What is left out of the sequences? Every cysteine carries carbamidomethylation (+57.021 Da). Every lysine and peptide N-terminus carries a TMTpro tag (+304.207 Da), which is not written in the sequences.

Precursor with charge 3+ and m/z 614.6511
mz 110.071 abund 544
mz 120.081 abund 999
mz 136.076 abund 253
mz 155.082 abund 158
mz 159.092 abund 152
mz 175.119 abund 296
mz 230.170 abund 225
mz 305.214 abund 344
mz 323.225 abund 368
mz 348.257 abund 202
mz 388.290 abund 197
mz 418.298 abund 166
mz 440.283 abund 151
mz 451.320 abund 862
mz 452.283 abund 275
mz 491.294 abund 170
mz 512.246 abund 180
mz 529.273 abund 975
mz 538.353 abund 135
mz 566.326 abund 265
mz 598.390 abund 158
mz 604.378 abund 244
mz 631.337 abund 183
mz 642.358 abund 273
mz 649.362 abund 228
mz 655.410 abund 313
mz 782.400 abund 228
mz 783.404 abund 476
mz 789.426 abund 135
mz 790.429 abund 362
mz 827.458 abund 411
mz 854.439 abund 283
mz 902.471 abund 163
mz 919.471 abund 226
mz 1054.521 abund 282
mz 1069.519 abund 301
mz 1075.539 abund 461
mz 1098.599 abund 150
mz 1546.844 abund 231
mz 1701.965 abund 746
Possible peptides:
1. FNTDAAEFIPQER [firm, 99%]
Calculated monoisotopic mass: 1840.9280 Da
Error: +1.9 ppm
Intensity explained: 33%
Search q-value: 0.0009
Protein: Nuclear transcription factor, X-box binding 1 (Nfx1, A0ABK0M1C8)
Residues: 13-25
Organism: Rattus norvegicus
Observed mass: 1840.931 Da
Order taken from the database: T3-D4, A5-E7, P10-E12
Interpreted peaks: immonium F 120.081, y4 529.273, cleaved tag 305.214, y1 175.119, b1 452.283, y5 642.358, b2 566.326, b4 782.400, b3-H2O 649.362, y4-NH3 512.246, y6 789.426

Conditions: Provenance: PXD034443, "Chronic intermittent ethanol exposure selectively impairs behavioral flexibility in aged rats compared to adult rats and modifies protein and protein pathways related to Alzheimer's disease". The analysed material came from Rattus norvegicus. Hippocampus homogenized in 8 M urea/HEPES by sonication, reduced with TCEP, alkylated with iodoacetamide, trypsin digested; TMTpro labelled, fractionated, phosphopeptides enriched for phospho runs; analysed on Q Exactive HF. enzyme=trypsin. The measurements were made on Q Exactive HF.